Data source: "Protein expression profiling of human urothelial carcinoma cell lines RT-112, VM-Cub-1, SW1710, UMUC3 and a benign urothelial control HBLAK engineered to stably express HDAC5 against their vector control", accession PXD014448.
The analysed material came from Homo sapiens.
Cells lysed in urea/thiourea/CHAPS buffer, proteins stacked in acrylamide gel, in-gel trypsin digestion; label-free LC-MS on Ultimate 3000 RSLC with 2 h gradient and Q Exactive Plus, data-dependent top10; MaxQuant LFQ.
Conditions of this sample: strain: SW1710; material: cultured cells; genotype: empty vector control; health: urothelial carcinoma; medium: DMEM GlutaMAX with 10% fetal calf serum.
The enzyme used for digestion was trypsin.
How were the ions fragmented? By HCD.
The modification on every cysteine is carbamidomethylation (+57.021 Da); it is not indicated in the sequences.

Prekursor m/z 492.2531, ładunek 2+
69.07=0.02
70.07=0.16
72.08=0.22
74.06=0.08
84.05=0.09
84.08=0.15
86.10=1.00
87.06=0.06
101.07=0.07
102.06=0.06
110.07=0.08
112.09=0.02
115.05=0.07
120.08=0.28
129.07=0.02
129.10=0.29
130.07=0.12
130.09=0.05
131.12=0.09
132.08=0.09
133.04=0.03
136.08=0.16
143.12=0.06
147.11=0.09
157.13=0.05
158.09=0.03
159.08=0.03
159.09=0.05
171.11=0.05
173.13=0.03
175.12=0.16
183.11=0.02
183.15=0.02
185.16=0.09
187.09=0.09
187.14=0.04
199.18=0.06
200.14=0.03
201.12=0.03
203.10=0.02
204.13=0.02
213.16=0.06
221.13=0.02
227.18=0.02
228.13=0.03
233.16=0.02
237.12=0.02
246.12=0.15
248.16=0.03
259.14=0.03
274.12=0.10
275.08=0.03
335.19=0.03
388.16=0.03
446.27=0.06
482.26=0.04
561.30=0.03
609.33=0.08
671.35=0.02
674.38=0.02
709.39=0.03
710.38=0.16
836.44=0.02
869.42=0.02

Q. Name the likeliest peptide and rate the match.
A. SWTYGITR
Chance of being right: 99%

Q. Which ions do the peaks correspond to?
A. y1 = 175.12, y4 = 446.27, y5 = 609.33, y6 = 710.38, b2 = 274.12, y1-NH3 = 158.09, y2-NH3 = 259.14, a2 = 246.12, immonium T = 74.06, immonium L/I = 86.10, immonium R-NH3 = 112.09, immonium Y = 136.08, immonium W = 159.09

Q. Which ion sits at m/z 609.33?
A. m/z 609.33 is y5: the last 5 residues (YGITR), charge 1+.

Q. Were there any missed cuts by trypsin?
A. No missed sites.

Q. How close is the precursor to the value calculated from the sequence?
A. Expected m/z 492.2509; deviation +4.5 ppm.

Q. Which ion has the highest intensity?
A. The ion immonium L/I gives the peak at m/z 86.10; it corresponds to the immonium ion of leucine or isoleucine.